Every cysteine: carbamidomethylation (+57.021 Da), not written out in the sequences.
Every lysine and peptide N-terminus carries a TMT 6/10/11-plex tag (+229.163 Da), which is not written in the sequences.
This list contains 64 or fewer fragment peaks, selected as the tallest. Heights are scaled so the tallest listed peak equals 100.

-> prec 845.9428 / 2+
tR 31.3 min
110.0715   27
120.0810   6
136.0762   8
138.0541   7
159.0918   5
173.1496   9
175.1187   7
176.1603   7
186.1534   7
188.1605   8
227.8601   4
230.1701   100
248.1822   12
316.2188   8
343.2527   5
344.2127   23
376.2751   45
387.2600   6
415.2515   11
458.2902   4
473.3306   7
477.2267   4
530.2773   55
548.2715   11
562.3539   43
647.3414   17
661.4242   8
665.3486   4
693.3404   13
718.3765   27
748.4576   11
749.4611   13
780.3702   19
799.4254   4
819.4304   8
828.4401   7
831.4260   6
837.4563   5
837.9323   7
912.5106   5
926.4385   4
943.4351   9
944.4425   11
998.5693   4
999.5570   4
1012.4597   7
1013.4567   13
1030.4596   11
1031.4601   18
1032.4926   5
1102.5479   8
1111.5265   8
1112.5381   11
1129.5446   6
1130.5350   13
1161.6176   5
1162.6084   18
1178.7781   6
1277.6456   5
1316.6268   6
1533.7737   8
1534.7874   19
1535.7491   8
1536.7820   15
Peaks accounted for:
136.08 imm. Y
159.09 imm. W
230.17 whole tag
316.22 a1
344.21 b1
376.28 y1
387.26 a2
415.25 b2
530.28 b3
562.35 y2
661.42 y3
665.35 y9-H2O++
693.34 b4
748.46 y4
780.37 b5
943.44 b6
1012.46 b7-H2O
1013.46 b7-NH3
1030.46 b7
1111.53 b8-H2O
1112.54 b8-H2O iso1
1129.54 b8
1161.62 y7
Best hit: NADYSYSVWK [almost certain]
Precursor error: -3.4 ppm; Explained intensity: 53%; Cleavages seen: 9 of 9; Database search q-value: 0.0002; Organism: Homo sapiens; Neutral mass: 1689.871 Da

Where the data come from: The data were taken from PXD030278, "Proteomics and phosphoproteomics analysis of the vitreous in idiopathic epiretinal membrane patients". Sample organism: Homo sapiens. The study characterizes the vitreous proteome and phosphoproteome of patients with idiopathic epiretinal membrane, compared with patients with idiopathic macular hole as controls, to find fibrosis-related biomarkers and therapeutic targets. Samples were TMT-labelled and pooled, with parallel reaction monitoring used for verification. Experimental condition: material: vitreous humor. Cleavage enzyme: trypsin. The instrument in this experiment was Orbitrap Exploris 480; ions were fragmented by HCD.